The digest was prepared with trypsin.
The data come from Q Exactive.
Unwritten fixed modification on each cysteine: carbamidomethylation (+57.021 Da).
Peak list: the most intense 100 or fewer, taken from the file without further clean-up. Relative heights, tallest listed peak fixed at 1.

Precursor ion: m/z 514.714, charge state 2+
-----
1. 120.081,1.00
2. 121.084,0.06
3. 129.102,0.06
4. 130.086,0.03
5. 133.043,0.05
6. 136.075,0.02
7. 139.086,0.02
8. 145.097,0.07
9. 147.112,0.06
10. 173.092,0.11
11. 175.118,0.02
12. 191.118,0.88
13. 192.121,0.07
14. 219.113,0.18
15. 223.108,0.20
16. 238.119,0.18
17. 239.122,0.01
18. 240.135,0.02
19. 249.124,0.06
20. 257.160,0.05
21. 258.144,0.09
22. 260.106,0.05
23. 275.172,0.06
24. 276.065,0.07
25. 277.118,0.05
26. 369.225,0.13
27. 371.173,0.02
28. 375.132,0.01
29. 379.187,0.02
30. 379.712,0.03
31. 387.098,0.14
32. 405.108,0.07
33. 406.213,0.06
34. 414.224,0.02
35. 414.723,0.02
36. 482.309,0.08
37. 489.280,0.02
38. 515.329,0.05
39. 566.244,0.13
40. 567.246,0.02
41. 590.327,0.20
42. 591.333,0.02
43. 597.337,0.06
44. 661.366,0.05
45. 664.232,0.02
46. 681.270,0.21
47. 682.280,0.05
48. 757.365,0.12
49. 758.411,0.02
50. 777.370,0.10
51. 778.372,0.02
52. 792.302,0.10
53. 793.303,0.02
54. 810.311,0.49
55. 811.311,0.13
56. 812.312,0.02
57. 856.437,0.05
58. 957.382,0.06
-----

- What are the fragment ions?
  147.112: y1 +K | 275.172: y2 +Q | 406.213: y3 +M | 566.244: y4 +C | 681.270: y5 +D | 810.311: y6 +E | 957.382: y7 +F | 219.113: b2 +AF | 129.102: y1-H2O | 130.086: y1-NH3 | 257.160: y2-H2O | 258.144: y2-NH3 | 792.302: y6-H2O | 191.118: a2 | 249.124: internal-FE-CO | 260.106: internal-MQ | 276.065: internal-DC | 277.118: internal-FE | 387.098: internal-EDC-H2O | 405.108: internal-EDC | 120.081: Imm-F | 133.043: Imm-C(cam) | 121.084: Imm-F isotope | 192.121: a2 isotope | 567.246: y4 isotope | 793.303: y6-H2O isotope | 811.311: y6 isotope | 812.312: y6 2nd isotope

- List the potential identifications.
  AFEDCMQK 99%
Likely co-fragmented peptide: TAVCDIPPR/2 at m/z 514.76, with 173.092: b2 | 175.118: y1 | 369.225: y3 | 482.309: y4 | 597.337: y5 | 757.365: y6 | 856.437: y7